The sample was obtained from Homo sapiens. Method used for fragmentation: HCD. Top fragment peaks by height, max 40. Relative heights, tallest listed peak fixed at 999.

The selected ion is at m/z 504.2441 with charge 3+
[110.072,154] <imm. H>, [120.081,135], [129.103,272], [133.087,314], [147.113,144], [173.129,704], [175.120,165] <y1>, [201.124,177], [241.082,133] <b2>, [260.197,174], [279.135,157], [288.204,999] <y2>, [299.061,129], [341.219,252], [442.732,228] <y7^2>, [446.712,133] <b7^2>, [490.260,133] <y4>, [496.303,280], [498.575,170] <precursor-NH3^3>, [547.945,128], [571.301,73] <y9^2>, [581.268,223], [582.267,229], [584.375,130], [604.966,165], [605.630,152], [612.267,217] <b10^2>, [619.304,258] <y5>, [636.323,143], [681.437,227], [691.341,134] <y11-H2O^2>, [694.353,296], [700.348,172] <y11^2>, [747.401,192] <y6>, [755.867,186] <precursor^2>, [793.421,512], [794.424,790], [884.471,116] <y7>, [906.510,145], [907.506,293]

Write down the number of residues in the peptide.
It contains 12 residues.

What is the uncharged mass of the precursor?
1509.710 Da; that is (m/z − 1.00728) times 3.

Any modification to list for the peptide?
Yes. To report: cyclisation to pyroglutamate on the N-terminus.

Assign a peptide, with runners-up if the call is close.
[Gln->pyro-Glu]-QEEEKHKESDLR (prob. 99%)